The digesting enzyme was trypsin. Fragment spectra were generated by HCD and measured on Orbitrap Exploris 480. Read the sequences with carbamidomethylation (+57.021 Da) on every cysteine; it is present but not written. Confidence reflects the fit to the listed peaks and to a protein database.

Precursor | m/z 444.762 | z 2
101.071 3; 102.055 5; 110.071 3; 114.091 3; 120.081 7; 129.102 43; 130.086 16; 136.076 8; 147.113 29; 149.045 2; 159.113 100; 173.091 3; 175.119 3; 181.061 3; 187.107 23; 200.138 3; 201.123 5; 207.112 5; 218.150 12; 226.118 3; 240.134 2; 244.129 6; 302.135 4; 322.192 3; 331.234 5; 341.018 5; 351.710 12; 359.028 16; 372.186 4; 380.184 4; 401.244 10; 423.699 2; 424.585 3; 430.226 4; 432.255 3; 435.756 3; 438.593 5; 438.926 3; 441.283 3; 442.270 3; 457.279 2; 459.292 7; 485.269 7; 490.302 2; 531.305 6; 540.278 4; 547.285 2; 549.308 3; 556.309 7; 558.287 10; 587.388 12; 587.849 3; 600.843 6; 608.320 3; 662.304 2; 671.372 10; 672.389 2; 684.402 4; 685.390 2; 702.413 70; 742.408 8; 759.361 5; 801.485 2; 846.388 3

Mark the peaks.
147.113 y1, 218.150 y2, 331.234 y3, 459.292 y4, 587.388 y5, 702.413 y6, 351.710 y6++, 801.485 y7, 401.244 y7++, 187.107 b2, 302.135 b3, 430.226 b4, 558.287 b5, 671.372 b6, 742.408 b7, 129.102 y1-H2O, 130.086 y1-NH3, 200.138 y2-H2O, 201.123 y2-NH3, 441.283 y4-H2O, 442.270 y4-NH3, 684.402 y6-H2O, 685.390 y6-NH3, 540.278 b5-H2O, 159.113 a2, 435.756 precursor-H2O++, 244.129 int. DK, 372.186 int. DKQ, 485.269 int. DKQI, 101.071 immonium Q

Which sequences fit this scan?
SVDKQIAK (99%)

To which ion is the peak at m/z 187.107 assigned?
The ion observed at m/z 187.107 is b2. It represents the first 2 residues (SV), charge 1+.

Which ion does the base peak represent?
m/z 159.113 is due to a2, that is, the first 2 residues (SV), charge 1+, minus CO.